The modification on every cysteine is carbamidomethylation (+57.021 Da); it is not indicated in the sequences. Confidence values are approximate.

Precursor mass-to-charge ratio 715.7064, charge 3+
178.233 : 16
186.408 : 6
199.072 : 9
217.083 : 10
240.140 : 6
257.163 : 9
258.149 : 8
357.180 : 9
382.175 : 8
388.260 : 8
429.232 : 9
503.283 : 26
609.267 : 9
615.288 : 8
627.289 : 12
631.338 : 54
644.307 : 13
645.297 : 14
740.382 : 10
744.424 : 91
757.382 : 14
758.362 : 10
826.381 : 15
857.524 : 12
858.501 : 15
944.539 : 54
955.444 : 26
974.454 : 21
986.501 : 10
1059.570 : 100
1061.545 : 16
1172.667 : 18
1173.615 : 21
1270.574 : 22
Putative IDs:
1. QAAGASTGLSELDSLLQDLQK (99%)
Error: +0.6 ppm | Bonds covered: 10 of 20 | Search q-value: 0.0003 | Observed mass: 2144.097 Da | Order taken from the database: Q1-G8, S10-E11, L19-K21
Fragment ions: 388.260 (y_3 +LQK) | 503.283 (y_4 +D) | 631.338 (y_5 +Q) | 744.424 (y_6 +L) | 857.524 (y_7 +L) | 944.539 (y_8 +S) | 1059.570 (y_9 +D) | 1172.667 (y_10 +L) | 644.307 (b_8) | 757.382 (b_9 +L) | 257.163 (y_2-H2O) | 258.149 (y_2-NH3) | 382.175 (b_5-NH3) | 955.444 (b_11-H2O) | 1270.574 (b_14-H2O) | 199.072 (int. SE-H2O) | 217.083 (int. SE) | 357.180 (int. LQD)

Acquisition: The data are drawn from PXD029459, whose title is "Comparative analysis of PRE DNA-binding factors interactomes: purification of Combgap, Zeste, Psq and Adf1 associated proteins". Organism of origin: Drosophila melanogaster. Sample details: strain: S2 cells; material: nuclear extract; extract: immunoprecipitation eluate. Proteolysis: trypsin. MS used: Orbitrap Fusion Lumos.